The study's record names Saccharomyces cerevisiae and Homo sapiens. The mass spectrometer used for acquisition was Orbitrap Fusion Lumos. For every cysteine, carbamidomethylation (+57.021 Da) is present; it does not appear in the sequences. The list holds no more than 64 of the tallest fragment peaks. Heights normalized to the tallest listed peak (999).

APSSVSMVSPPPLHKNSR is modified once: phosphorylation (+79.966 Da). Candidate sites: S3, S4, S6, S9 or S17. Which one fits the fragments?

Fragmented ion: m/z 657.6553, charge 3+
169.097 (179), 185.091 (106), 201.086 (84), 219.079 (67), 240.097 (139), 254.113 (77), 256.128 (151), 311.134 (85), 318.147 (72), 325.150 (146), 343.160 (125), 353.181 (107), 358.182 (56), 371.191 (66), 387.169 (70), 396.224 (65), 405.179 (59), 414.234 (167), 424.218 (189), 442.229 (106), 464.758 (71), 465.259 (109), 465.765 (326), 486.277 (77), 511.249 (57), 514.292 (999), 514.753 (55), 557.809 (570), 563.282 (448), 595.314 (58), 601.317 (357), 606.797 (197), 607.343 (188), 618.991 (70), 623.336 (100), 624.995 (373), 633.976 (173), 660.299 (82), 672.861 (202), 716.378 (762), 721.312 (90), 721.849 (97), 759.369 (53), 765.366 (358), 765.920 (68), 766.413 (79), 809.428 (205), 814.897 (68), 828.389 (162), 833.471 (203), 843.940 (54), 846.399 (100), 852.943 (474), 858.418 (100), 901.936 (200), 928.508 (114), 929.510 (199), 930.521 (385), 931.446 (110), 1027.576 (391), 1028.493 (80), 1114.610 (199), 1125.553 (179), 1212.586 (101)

y9++ at 563.282, y7 at 931.446 and y9 at 1125.553 can be explained by S17 but not by S9. Putting the modification on S17 matches y9++ at 563.282, y10++ at 606.797 and y9 at 1125.553; putting it on S6 does not. Take y9++ at 563.282, y10++ at 606.797 and y13++ at 765.366: this evidence fits S17 and not S4. Answer: S17 (APSSVSMVSPPPLHKNS[+79.9663]R).

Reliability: almost certain
Ions assigned:
169.097,b2
185.091,internal PS
219.079,internal SM
256.128,b3
318.147,internal VSM
325.150,b4-H2O
343.160,b4
358.182,y3-H3PO4
371.191,internal PSSV
405.179,internal SVSM
414.234,a5
424.218,b5-H2O
442.229,b5
465.765,y8-H3PO4++
486.277,y4-H3PO4
511.249,b6-H2O
514.292,y9-H3PO4++
514.753,y8++
557.809,y10-H3PO4++
563.282,y9++
606.797,y10++
607.343,y11-H3PO4++
623.336,y5-H3PO4
624.995,parent-H3PO4+++
633.976,y17+++
660.299,b7
672.861,y12-H3PO4++
716.378,y13-H3PO4++
721.312,y5
721.849,y12++
759.369,b8
765.366,y13++
809.428,y15-H3PO4++
814.897,y14++
828.389,b9-H2O
833.471,y7-H3PO4
846.399,b9
852.943,y16-H3PO4++
858.418,y15++
901.936,y16++
930.521,y8-H3PO4
931.446,y7
1027.576,y9-H3PO4
1028.493,y8
1114.610,y10-H3PO4
1125.553,y9
1212.586,y10